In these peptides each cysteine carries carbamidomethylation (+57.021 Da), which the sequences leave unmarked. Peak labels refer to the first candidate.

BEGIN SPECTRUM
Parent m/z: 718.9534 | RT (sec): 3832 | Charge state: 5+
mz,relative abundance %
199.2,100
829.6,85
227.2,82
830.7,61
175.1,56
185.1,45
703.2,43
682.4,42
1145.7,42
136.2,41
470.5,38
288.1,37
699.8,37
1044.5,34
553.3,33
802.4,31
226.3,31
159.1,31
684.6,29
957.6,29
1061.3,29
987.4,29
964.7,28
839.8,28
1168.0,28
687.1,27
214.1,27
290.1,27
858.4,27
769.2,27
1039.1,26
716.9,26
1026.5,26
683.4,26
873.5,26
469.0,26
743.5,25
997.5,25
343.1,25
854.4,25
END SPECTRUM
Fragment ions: y(1) 175.1 | y(2) 288.1 | y(4) 553.3 | y(6) 829.6 | y(7) 957.6 | y(8) 1044.5 | y(9) 1145.7 | y(12)²⁺ 687.1 | b(2) 227.2 | b(12)²⁺ 703.2 | b(17)²⁺ 987.4 | y(8)-H2O 1026.5 | a(2) 199.2 | y(5) or b(6) 682.4 | Imm-W 159.1
Peptide call: ILVNELAM(+15.99)RPHNSGHWTMDGAVTSQFEQHLR
Certainty: 65%
Competing matches: ILVNELAMRPHNSGHWTM(+15.99)DGAVTSQFEQHLR [25%]
The doubt is over which residue is modified.
Protein match: N5-carboxyaminoimidazole ribonucleotide synthase (purK, I7FHE6) | Taxon: Mycolicibacterium smegmatis

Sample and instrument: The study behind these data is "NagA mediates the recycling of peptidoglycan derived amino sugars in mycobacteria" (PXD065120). This one is from Mycolicibacterium smegmatis. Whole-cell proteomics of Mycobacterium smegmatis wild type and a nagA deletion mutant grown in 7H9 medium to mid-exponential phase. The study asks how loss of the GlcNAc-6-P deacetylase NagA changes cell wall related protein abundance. Cleavage enzyme: trypsin. For these measurements the instrument was Orbitrap Fusion. Expect fragment mass errors of up to 0.5 m/z.